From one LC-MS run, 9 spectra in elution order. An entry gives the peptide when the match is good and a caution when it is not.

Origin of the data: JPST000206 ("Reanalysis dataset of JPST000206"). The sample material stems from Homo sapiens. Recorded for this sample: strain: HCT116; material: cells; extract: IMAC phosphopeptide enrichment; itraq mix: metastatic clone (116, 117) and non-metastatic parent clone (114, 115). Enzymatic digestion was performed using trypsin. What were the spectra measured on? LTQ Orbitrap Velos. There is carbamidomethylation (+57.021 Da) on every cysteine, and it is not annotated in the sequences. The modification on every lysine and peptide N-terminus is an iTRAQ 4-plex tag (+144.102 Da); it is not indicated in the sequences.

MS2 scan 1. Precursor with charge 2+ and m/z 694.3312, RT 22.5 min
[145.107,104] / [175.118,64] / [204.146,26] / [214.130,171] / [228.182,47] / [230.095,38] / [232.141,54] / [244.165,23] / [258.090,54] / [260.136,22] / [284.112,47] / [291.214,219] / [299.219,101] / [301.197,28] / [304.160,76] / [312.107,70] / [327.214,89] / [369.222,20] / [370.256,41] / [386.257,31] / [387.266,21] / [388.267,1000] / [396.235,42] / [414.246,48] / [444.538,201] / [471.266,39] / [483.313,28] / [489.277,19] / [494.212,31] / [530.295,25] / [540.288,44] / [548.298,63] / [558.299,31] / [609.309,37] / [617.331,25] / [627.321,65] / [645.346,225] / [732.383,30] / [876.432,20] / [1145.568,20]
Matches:
#1 S(+79.97)LSGSSPCPK, probability 95%
Modified residues: phosphorylation on S1
Elemental formula: C49[13C]6H95N14[15N]2O21PS
Neutral mass: 1386.648 Da
Explained peaks: [(145.107, "cleaved tag"), (230.095, "internal PC-CO"), (258.090, "internal PC"), (284.112, "a1+"), (291.214, "y1+"), (312.107, "b1+"), (327.214, "b2-H3PO4+"), (370.256, "y2-H2O+"), (388.267, "y2+"), (414.246, "b3-H3PO4+"), (471.266, "b4-H3PO4+"), (494.212, "b3-H2O+"), (548.298, "y3+"), (558.299, "b5-H3PO4+"), (645.346, "y4+"), (732.383, "y5+"), (876.432, "y7+")]

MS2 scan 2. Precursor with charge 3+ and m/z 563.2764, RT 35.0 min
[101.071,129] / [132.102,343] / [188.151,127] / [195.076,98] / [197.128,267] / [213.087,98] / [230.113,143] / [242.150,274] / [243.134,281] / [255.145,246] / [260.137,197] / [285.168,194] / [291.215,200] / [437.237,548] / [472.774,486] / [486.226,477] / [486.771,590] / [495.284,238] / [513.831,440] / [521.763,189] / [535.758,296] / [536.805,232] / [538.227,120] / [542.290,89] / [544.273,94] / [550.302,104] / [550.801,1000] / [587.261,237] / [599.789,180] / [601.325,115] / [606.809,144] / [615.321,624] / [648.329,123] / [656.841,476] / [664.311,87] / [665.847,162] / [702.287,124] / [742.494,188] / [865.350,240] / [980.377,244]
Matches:
#1 S(+79.97)GSKENVQETQI, probability 65%
#2 SGS(+79.97)KENVQETQI, probability 30%
Neutral mass: 1686.807 Da
Explained peaks for the leading candidate: [(101.071, "Imm-Q"), (132.102, "y1+"), (230.113, "internal TQ"), (242.150, "y2-H2O+"), (243.134, "y2-NH3+"), (437.237, "b6-H3PO4++"), (486.226, "b6++"), (486.771, "b7-H3PO4++"), (535.758, "b7++"), (550.801, "b8-H3PO4++"), (599.789, "b8++"), (615.321, "b9-H3PO4++"), (664.311, "b9++"), (665.847, "b10-H3PO4++")]

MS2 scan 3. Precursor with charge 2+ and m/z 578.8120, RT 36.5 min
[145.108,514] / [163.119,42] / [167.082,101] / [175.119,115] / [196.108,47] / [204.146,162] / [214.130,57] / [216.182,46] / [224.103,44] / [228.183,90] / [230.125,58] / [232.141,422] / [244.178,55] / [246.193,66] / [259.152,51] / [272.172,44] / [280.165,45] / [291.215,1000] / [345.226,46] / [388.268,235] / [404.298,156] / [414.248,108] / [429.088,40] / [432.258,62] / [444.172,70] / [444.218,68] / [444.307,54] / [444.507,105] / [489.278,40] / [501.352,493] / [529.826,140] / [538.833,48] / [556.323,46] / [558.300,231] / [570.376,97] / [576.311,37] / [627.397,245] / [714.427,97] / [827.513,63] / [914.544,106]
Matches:
#1 SLSGS(+79.97)PLK, probability 99%
Modified residues: phosphorylation on S5
Elemental formula: C42[13C]6H86N11[15N]2O17P
Neutral mass: 1155.609 Da
Explained peaks: [(145.108, "cleaved tag"), (204.146, "a1+"), (232.141, "b1+"), (291.215, "y1+"), (345.226, "b2+"), (404.298, "y2+"), (414.248, "b3-H2O+"), (432.258, "b3+"), (489.278, "b4+"), (501.352, "y3+"), (529.826, "prec-H3PO4++"), (558.300, "b5-H3PO4+"), (570.376, "y4-H3PO4+"), (627.397, "y5-H3PO4+"), (714.427, "y6-H3PO4+"), (827.513, "y7-H3PO4+")]

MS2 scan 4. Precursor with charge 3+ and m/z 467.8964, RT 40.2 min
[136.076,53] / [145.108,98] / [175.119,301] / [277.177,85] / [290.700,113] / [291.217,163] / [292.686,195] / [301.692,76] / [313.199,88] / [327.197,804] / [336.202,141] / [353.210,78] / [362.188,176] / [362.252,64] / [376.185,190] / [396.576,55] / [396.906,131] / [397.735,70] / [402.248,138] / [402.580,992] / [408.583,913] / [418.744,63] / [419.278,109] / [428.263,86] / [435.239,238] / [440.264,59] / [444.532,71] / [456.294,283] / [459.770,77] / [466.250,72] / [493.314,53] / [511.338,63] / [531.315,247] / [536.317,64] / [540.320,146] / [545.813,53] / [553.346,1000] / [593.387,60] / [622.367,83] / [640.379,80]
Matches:
#1 S(+79.97)LTRS(+79.97)PPAIR, probability 70%
#2 SLT(+79.97)RS(+79.97)PPAIR, probability 25%
Neutral mass: 1400.667 Da
Explained peaks for the leading candidate: [(145.108, "cleaved tag"), (175.119, "y1+"), (277.177, "y5++"), (292.686, "b4-H3PO4++"), (376.185, "b5-H3PO4++"), (428.263, "b3-H3PO4+"), (435.239, "prec-H3PO4+++"), (440.264, "y8-H3PO4++"), (456.294, "y4+"), (536.317, "y5-NH3+"), (553.346, "y5+"), (622.367, "y6-H3PO4+")]

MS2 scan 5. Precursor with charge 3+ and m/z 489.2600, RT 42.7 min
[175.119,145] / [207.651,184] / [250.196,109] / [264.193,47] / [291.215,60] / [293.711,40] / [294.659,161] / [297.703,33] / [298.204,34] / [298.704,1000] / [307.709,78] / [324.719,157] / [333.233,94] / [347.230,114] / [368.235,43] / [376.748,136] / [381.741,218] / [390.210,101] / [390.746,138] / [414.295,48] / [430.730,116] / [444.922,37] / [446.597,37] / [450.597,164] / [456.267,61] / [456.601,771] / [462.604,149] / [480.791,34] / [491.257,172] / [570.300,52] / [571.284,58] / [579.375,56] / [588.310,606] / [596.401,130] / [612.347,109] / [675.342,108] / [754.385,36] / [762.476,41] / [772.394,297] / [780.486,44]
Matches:
#1 LRLS(+79.97)PSPTSQR, probability 99%
Modified residues: phosphorylation on S4
Elemental formula: C56[13C]3H105N19[15N]O21P
Neutral mass: 1464.758 Da
Explained peaks: [(175.119, "y1+"), (207.651, "b2++"), (264.193, "b3++"), (294.659, "y5++"), (298.704, "b4-H3PO4++"), (347.230, "b5-H3PO4++"), (390.210, "y3+"), (390.746, "b6-H3PO4++"), (414.295, "b2+"), (430.730, "b6-H2O++"), (456.601, "prec-H3PO4+++"), (491.257, "y4+"), (570.300, "y5-H2O+"), (571.284, "y5-NH3+"), (588.310, "y5+"), (596.401, "b4-H3PO4+"), (675.342, "y6+"), (754.385, "y7-H2O+"), (772.394, "y7+"), (780.486, "b6-H3PO4+")]

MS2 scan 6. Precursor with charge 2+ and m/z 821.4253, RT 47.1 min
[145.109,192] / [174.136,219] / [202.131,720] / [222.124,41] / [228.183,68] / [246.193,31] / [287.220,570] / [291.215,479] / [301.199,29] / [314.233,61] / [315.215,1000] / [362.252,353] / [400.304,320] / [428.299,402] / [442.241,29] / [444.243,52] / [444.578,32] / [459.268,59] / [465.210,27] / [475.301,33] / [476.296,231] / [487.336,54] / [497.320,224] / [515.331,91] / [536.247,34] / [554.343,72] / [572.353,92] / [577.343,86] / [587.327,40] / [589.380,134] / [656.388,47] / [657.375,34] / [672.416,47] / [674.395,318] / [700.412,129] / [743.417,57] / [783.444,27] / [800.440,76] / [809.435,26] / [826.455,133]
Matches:
#1 GLLSGQTS(+79.97)PTNAK, probability 90%
#2 GLLSGQT(+79.97)SPTNAK, probability 5%
Modified residues: phosphorylation on S8
Elemental formula: C61[13C]6H117N18[15N]2O25P
Neutral mass: 1640.836 Da
Explained peaks for the leading candidate: [(145.109, "cleaved tag"), (174.136, "a1+"), (202.131, "b1+"), (287.220, "a2+"), (291.215, "y1+"), (315.215, "b2+"), (362.252, "y2+"), (400.304, "a3+"), (428.299, "b3+"), (459.268, "y3-NH3+"), (476.296, "y3+"), (487.336, "a4+"), (497.320, "b4-H2O+"), (515.331, "b4+"), (554.343, "b5-H2O+"), (572.353, "b5+"), (577.343, "y4+"), (656.388, "y5-H2O+"), (657.375, "y5-NH3+"), (672.416, "a6+"), (674.395, "y5+"), (700.412, "b6+"), (743.417, "y6-H3PO4+"), (783.444, "b7-H2O+")]

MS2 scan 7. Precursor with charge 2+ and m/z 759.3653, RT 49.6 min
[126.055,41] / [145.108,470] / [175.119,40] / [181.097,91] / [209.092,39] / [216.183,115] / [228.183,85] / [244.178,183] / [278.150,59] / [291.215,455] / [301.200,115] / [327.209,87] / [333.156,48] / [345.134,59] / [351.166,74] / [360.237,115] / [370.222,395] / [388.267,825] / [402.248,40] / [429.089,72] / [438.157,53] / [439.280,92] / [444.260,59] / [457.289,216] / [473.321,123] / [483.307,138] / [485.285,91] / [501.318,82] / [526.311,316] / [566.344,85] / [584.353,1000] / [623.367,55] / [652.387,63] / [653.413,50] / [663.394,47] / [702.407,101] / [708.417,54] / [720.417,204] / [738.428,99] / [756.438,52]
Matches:
#1 VGS(+79.97)LTPPSS(+79.97)PK, probability 65%
#2 VGSLT(+79.97)PPSS(+79.97)PK, probability 25%
Neutral mass: 1516.716 Da
Explained peaks for the leading candidate: [(145.108, "cleaved tag"), (216.183, "a1+"), (244.178, "b1+"), (291.215, "y1+"), (301.200, "b2+"), (370.222, "b3-H3PO4+"), (388.267, "y2+"), (457.289, "y3-H3PO4+"), (483.307, "b4-H3PO4+"), (584.353, "b5-H3PO4+"), (738.428, "y6-H3PO4+")]

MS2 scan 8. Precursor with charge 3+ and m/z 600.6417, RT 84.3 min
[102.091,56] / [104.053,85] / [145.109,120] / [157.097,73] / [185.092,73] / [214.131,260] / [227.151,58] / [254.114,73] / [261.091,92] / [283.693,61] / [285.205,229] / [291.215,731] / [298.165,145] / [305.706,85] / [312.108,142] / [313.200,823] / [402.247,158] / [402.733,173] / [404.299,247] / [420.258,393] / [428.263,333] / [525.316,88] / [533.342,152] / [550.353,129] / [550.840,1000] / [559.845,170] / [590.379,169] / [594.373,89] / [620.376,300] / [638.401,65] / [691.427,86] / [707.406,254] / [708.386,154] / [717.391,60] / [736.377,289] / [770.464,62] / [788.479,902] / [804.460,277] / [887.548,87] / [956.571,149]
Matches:
#1 ITS(+79.97)PLMEPSSIEK, probability 85%
#2 IT(+79.97)SPLMEPSSIEK, probability 15%
Modified residues: phosphorylation on S3
Elemental formula: C70[13C]6H131N16[15N]2O27PS
Neutral mass: 1798.903 Da
Explained peaks for the leading candidate: [(104.053, "Imm-M"), (145.109, "cleaved tag"), (291.215, "y1+"), (402.247, "y2-H2O+"), (402.733, "y6++"), (420.258, "y2+"), (428.263, "b3-H3PO4+"), (525.316, "b4-H3PO4+"), (533.342, "y3+"), (620.376, "y4+"), (638.401, "b5-H3PO4+"), (707.406, "y5+"), (708.386, "a5+"), (736.377, "b5+"), (804.460, "y6+")]

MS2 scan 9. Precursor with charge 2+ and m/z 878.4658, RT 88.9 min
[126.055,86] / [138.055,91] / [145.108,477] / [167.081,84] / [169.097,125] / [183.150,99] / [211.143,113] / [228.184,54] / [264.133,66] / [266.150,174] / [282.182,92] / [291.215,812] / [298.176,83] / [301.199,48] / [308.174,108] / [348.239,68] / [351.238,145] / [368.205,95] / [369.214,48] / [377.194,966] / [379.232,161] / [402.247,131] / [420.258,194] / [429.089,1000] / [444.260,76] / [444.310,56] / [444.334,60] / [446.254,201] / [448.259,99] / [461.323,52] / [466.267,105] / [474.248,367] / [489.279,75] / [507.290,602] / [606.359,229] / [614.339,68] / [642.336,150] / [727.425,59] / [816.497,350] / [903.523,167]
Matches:
#1 YS(+79.97)PPAISPLVSEK, probability 99%
Modified residues: phosphorylation on S2
Elemental formula: C72[13C]6H127N16[15N]2O25P
Neutral mass: 1754.917 Da
Explained peaks: [(145.108, "cleaved tag"), (169.097, "internal PA"), (183.150, "internal PL-CO"), (211.143, "internal PL"), (266.150, "internal PPA"), (282.182, "internal PAI"), (291.215, "y1+"), (298.176, "internal ISP"), (308.174, "b1+"), (369.214, "internal PAIS"), (377.194, "b2-H3PO4+"), (379.232, "internal PPAI"), (402.247, "y2-H2O+"), (420.258, "y2+"), (466.267, "internal PPAIS"), (474.248, "b3-H3PO4+"), (489.279, "y3-H2O+"), (507.290, "y3+"), (606.359, "y4+"), (642.336, "b5-H3PO4+"), (816.497, "y6+"), (903.523, "y7+")]